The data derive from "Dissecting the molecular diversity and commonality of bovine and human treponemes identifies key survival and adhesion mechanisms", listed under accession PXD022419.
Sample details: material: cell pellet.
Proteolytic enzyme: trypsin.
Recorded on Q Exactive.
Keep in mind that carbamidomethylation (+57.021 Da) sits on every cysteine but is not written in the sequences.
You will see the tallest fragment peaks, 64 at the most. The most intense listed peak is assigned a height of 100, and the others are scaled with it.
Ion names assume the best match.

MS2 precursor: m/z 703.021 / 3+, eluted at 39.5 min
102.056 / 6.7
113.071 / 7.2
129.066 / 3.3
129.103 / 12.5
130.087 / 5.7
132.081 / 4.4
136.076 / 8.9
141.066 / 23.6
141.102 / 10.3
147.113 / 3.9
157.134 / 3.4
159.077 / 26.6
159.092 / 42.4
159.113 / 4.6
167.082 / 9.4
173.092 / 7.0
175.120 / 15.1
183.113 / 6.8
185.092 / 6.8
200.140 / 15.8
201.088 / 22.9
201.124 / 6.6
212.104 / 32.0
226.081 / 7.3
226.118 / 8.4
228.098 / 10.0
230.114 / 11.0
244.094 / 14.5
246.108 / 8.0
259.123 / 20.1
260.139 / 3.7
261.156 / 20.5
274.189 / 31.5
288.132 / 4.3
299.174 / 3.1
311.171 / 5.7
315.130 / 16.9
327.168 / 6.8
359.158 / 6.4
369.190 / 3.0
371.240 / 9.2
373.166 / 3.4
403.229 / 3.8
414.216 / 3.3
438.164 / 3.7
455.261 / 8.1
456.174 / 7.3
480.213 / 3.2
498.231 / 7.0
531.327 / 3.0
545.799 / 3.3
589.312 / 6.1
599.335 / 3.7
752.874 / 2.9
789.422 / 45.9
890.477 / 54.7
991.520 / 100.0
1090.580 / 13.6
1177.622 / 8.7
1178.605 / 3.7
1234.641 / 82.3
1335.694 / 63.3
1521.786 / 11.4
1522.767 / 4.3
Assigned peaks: y9 = 991.520 | y12 = 1234.641 | y13 = 1335.694 | y8 = 890.477 | y7 = 789.422 | W immonium = 159.092 | b3-H2O = 212.104 | y2 = 274.189 | b2 = 159.077 | b2-H2O = 141.066 | int(AE) = 201.088 | int(AEN) = 315.130 | y1 = 175.120 | int(EN) = 244.094 | y10 = 1090.580 | y14 = 1521.786 | b3 = 230.114 | int(TGS-H2O) = 228.098 | y11 = 1177.622 | int(TGS) = 246.108 | int(EN-H2O) = 226.081 | b5-NH3 = 456.174 | int(AE-CO) = 173.092 | int(VT-H2O) = 183.113 | E immonium = 102.056 | int(VT) = 201.124 | b4 = 359.158 | y11^2+ = 589.312 | y3 = 403.229 | y10^2+ = 545.799 | int(NLW) = 414.216 | y4 = 531.327 | y14-NH3^2+ = 752.874
Top hit: ASAENLWTGSVTTSGNKEVR [secure]
Modifications: none | Explained intensity: 76% | Bonds covered: 15 of 19 | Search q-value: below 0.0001 | Observed mass: 2106.041 Da | Residues the ladder does not order: A1-S2, N5-L6, S14-N16